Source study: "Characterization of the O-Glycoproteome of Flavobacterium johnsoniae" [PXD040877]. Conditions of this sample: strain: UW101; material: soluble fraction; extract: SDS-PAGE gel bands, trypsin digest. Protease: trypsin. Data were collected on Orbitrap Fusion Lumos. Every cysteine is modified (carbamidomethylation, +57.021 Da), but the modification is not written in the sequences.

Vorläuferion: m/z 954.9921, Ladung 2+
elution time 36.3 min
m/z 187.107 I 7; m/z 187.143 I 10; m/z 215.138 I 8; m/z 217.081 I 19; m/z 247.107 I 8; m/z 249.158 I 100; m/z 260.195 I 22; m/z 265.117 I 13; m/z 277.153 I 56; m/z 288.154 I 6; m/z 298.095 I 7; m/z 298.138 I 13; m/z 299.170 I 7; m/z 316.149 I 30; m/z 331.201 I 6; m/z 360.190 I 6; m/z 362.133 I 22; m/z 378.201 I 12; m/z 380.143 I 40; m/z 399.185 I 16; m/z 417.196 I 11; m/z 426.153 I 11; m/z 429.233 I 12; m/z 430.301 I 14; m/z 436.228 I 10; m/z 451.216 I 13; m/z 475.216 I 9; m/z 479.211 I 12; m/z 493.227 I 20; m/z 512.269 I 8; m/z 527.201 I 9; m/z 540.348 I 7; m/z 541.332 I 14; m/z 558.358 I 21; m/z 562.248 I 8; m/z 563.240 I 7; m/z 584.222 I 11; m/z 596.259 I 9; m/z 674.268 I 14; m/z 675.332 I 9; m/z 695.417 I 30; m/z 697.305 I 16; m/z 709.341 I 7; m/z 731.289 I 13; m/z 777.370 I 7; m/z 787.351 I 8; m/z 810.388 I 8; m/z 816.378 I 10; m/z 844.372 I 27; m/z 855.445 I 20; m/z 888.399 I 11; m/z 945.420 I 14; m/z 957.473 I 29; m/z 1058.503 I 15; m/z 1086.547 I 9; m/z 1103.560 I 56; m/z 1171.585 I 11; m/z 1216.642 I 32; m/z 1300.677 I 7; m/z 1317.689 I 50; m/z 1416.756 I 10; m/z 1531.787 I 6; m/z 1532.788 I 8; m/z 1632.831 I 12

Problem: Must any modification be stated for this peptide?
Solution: No, there is none to report.

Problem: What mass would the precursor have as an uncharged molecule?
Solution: By the relation M = (m/z − 1.00728) × 2, M is 1907.970 Da.

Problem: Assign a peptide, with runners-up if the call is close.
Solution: IYTDVTLFTCHQGILK
Confidence: secure, 99%

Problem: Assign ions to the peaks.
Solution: 249.16 [a2]; 1103.56 [y9]; 277.15 [b2]; 1317.69 [y11]; 380.14 [internal YTD]; 1216.64 [y10]; 316.15 [internal TDV]; 695.42 [y6]; 362.13 [internal YTD-H2O]; 260.20 [y2]; 558.36 [y5]; 493.23 [b4]; 855.45 [y7]; 217.08 [internal TD]; 541.33 [y5-NH3]; 430.30 [y4]; 265.12 [internal YT]; 298.14 [internal TDV-H2O]; 378.20 [b3]; 429.23 [internal DVTL]; 479.21 [internal YTDV]; 1632.83 [y14]; 417.20 [internal TDVT]; 426.15 [internal CHQ]; 1416.76 [y12]; 436.23 [internal HQGI]; 187.14 [internal TL-CO]; 527.20 [internal TCHQ]; 475.22 [b4-H2O]; 675.33 [b6-H2O]; 247.11 [internal YT-H2O]; 1532.79 [y13 isotope]; 215.14 [internal TL]; 299.17 [internal QGI]; 298.10 [internal CH]; 360.19 [b3-H2O]; 1531.79 [y13]